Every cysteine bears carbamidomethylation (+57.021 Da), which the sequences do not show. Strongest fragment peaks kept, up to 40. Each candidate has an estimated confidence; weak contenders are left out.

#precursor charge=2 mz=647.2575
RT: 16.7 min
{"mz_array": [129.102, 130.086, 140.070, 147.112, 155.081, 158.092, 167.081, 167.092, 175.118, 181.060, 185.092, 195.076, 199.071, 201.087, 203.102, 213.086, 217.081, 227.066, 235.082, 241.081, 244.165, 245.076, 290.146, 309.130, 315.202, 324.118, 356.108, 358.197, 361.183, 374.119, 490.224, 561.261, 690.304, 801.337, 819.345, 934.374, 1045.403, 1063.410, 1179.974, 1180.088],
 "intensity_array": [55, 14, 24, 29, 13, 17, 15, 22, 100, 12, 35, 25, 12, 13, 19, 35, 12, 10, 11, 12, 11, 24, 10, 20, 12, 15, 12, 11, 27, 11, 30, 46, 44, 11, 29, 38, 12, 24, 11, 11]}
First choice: ETEDEEAEADR
Confidence: 99%
Calculated mass: 1292.5004 Da; Precursor mass error: +0.0 ppm; Explained intensity: 59%; Cleavages seen: 9 of 10; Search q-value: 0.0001; Source protein: Apolipoprotein B receptor (APOBR, Q0VD83); Location: 724-734; Organism: Homo sapiens; Precursor neutral mass: 1292.500 Da; Order not fixed by the main ion series: E1-T2
Fragment matches: 175.118 = y1 | 290.146 = y2 | 361.183 = y3 | 490.224 = y4 | 561.261 = y5 | 690.304 = y6 | 819.345 = y7 | 934.374 = y8 | 1063.410 = y9 | 158.092 = y1-NH3 | 801.337 = y7-H2O | 1045.403 = y9-H2O | 213.086 = b2-H2O | 203.102 = a2 | 201.087 = int. EA | 217.081 = int. ED-CO | 227.066 = int. ED-H2O | 245.076 = int. ED | 356.108 = int. EDE-H2O | 374.119 = int. EDE

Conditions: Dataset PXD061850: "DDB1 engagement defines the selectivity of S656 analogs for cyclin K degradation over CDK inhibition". Origin (species): Homo sapiens. The study characterises S656, a molecular glue degrader that drives CRL4-dependent degradation of cyclin K, found in a phenotypic screen of primary acute myeloid leukemia specimens. Whole-proteome mass spectrometry compared OCI-AML5 cells treated for 5 hours with 8 µM S656 or DMSO vehicle in biological triplicate. Cleavage enzyme: trypsin. Fragmentation by HCD; spectra measured on Q Exactive HF.